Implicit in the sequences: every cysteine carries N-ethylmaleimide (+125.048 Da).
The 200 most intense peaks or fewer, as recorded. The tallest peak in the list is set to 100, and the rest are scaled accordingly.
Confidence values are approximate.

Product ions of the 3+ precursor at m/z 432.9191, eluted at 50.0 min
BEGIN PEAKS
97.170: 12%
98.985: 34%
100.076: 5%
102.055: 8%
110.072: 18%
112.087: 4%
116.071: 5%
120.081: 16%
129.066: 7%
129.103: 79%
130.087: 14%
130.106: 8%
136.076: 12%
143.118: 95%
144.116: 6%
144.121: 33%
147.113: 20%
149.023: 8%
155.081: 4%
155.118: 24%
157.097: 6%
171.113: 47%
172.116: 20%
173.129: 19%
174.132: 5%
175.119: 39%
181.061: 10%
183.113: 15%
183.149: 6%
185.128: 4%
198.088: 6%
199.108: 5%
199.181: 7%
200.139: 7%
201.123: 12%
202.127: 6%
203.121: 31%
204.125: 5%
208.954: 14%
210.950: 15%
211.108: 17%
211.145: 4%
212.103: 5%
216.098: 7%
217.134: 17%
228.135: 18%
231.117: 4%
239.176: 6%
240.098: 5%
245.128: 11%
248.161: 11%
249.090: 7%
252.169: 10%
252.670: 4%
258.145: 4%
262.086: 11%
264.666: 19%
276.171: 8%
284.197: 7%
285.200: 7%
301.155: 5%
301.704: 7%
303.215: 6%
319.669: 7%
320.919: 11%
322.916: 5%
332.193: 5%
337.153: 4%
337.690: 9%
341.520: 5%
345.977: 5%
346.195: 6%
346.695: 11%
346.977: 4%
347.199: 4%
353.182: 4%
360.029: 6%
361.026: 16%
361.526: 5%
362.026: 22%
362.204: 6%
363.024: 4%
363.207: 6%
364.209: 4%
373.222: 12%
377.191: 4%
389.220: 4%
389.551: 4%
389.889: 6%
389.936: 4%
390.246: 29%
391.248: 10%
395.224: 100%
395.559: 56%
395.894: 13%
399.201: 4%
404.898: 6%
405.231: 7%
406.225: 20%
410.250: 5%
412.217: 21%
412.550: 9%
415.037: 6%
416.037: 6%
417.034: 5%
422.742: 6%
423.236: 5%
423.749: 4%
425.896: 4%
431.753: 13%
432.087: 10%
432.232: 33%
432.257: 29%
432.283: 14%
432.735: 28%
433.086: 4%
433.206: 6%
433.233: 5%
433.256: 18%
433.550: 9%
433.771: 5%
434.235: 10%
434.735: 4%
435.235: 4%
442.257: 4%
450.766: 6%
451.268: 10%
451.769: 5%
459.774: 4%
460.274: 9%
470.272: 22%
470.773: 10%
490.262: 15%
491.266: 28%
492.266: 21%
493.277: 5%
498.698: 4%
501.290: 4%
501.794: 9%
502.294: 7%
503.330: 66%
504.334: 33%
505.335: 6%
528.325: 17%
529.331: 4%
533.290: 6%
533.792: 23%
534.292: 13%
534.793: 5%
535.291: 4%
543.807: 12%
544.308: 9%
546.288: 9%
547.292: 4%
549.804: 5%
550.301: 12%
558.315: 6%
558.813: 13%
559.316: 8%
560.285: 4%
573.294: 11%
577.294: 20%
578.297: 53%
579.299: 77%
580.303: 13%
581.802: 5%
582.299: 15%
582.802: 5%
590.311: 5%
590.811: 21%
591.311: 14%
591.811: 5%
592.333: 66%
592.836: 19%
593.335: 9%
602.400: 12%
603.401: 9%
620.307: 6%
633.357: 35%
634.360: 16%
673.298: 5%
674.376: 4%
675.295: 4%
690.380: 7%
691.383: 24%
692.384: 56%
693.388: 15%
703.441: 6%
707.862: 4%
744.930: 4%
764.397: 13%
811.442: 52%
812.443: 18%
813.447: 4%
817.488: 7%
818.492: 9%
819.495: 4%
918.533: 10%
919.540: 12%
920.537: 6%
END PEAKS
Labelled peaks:
y1 +R: 175.119
y2 +K: 303.215
y4 +PQ: 528.325
y4(2+): 264.666
y7 +PGE: 811.442
y7(2+): 406.225
y8(2+) +K: 470.272
y9(2+) +F: 543.807
y10(2+) +P: 592.333
y10(3+): 395.224
b2 +IP: 211.145
a2: 183.149
immonium E: 102.055
immonium R-NH3: 112.087
immonium F: 120.081
y10(3+)+i: 395.559
y10(3+)+2i: 395.894
y8(2+)+i: 470.773
y4+i: 529.331
y9(2+)+i: 544.308
y10(2+)+i: 592.836
y10(2+)+2i: 593.335
y7+i: 812.443
y7+2i: 813.447
Hits:
#1 IPFKPGEPQKR - highly likely
Modified residues: none; Monoisotopic mass: 1295.7350 Da; Precursor mass error: +0.4 ppm; Organism: Drosophila melanogaster; Measured neutral mass: 1295.735 Da
Likely also present: LNM(ox)TNTVLSKR [z=3] - b2 228.135, y3 390.246, y4 503.330, y5 602.400, y6 703.441, y7 817.488, y8 918.533

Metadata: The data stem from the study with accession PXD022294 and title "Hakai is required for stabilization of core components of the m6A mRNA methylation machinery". The sample was sourced from Drosophila melanogaster. Experimental condition: strain: S2R+; material: cells; genotype: control knockdown (lacZ dsRNA). Proteins were digested with trypsin. Fragmentation was carried out by HCD, with Q Exactive Plus as the instrument.